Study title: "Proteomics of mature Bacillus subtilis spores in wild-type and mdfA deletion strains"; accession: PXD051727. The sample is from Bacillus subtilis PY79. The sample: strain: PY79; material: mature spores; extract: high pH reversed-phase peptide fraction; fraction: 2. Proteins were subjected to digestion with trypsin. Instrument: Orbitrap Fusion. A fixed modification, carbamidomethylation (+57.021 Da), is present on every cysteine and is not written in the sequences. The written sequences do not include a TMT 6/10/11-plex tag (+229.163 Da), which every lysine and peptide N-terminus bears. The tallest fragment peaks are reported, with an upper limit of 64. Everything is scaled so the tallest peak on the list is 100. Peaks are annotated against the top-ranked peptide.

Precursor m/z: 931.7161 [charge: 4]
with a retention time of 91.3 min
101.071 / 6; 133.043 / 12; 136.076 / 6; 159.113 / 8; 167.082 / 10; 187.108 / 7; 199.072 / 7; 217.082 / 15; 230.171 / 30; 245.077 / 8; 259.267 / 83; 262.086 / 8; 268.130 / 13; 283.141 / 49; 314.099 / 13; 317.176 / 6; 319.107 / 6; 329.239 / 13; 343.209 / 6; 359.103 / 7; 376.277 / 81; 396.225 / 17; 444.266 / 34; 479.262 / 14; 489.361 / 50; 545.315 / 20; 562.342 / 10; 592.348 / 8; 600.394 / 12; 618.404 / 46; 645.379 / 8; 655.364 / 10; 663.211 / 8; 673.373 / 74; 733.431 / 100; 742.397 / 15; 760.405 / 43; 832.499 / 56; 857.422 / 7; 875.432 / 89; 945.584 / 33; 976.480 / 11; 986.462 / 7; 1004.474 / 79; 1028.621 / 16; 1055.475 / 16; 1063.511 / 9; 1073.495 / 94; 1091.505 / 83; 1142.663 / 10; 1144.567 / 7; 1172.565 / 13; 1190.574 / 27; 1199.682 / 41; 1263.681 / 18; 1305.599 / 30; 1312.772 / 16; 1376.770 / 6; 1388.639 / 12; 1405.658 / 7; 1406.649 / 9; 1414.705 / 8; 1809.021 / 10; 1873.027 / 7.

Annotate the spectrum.
immonium Q 101.07, immonium C(cam) 133.04, int(SV-CO) 159.11, int(SV) 187.11, int(DT-H2O) 199.07, int(DT) 217.08, cleaved tag 230.17, int(DE) 245.08, int(TC) 262.09, int(PGQ) 283.14, int(GNM(+15.99)) 319.11, b1 329.24, y1 376.28, int(PGQL) 396.23, b2 444.27, y2 489.36, b3 545.32, y3-H2O 600.39, y3 618.40, a4 645.38, b4-H2O 655.36, b4 673.37, y4 733.43, b5-H2O 742.40, b5 760.41, y5 832.50, b6-H2O 857.42, b6 875.43, y6 945.58, a7 976.48, b7-H2O 986.46, b7 1004.47, y7-CH4SO 1028.62, a8 1063.51, b8-H2O 1073.50, b8 1091.51, y8-CH4SO 1142.66, b9-H2O 1172.57, b9 1190.57, y9-CH4SO 1199.68, y9 1263.68, b10 1305.60, y10-CH4SO 1312.77, y10 1376.77, b11-H2O 1388.64, b11 1406.65, y15 1873.03

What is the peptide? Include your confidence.
VDTQSDESVDTCPSTPGQLTLGNM(+15.99)LVDELK, 99%

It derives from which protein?
Peptidase T (pepT, P55179), residues 15 to 44.

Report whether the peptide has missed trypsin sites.
It has none.